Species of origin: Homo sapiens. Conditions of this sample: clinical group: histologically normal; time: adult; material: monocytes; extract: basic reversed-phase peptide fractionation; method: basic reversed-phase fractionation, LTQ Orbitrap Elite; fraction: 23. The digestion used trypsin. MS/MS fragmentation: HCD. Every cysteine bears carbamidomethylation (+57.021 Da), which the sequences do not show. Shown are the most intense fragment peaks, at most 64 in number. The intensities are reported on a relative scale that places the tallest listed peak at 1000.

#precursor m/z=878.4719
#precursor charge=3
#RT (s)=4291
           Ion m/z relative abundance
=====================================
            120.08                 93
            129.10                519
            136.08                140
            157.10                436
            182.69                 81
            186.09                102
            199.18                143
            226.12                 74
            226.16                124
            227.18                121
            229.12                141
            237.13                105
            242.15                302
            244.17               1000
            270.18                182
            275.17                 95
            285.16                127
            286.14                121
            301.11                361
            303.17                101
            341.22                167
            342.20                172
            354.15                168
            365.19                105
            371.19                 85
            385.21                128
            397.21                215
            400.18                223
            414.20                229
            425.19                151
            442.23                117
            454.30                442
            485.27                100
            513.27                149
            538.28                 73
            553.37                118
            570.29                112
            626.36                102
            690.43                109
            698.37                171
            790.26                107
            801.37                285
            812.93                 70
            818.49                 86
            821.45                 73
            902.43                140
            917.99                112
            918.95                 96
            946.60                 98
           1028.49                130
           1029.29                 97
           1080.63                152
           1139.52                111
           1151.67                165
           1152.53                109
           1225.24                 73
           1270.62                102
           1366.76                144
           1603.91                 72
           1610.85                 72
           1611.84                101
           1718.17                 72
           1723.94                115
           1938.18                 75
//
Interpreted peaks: 244.17 y2, 129.10 a1, 454.30 y4, 157.10 b1, 301.11 internal DGQ, 242.15 internal IQ, 414.20 internal IDGQ, 400.18 internal DGQV, 270.18 b2, 341.22 internal QVI, 1151.67 y10, 1080.63 y9, 1366.76 y13, 229.12 internal ID, 136.08 imm. Y, 385.21 b3, 285.16 internal GQV, 226.16 y2-H2O, 286.14 internal IDG, 553.37 y5, 442.23 b4, 1723.94 y16, 570.29 b5, 917.99 y17-NH3++, 690.43 y6, 365.19 internal VQH, 237.13 internal HV, 186.09 internal GQ, 1611.84 y15 isotope, 818.49 y7, 371.19 internal QLE, 1610.85 y15
Peptide call: (carb)-LIDGQVIQLEDGSAAYVQHVPIPK
Est. probability: 0.99
Modified residues: carbamylation on the N-terminus
Calculated mass: 2632.3861 Da
Error: +3.0 ppm
Intensity explained: 63%
Neutral mass: 2632.394 Da
Stretches of unproven order: V6-Q8, E10-D11, G12-A14, Y16-V17, P21-I22, P23-K24